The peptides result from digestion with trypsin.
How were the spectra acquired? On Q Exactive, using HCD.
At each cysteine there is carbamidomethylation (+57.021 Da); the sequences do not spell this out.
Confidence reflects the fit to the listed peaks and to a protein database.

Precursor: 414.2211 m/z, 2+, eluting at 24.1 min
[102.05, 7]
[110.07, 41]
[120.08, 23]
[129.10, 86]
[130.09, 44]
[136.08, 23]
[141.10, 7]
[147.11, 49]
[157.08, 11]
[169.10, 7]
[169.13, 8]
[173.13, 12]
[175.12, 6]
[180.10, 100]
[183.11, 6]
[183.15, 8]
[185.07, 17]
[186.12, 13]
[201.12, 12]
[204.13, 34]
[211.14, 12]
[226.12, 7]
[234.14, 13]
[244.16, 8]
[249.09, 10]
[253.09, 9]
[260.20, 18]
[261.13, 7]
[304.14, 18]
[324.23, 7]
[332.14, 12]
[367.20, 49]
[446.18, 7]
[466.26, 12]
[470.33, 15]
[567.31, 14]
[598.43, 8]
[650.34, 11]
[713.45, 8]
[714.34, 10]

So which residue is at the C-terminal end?
That is lysine (K).

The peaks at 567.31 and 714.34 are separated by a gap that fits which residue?
The gap amounts to 147.03; the matching residue is methionine (M) with oxidation at residue mass 147.04.

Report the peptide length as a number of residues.
7 residues.

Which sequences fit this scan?
LM(ox)TVYGK
Probability correct: 0.99
Other candidates: none close

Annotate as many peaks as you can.
129.10  y1-18
367.20  y3
147.11  y1
130.09  y1-17
204.13  y2
136.08  immonium Y
567.31  y5
186.12  y2-18
466.26  y4
714.34  y6
261.13  b2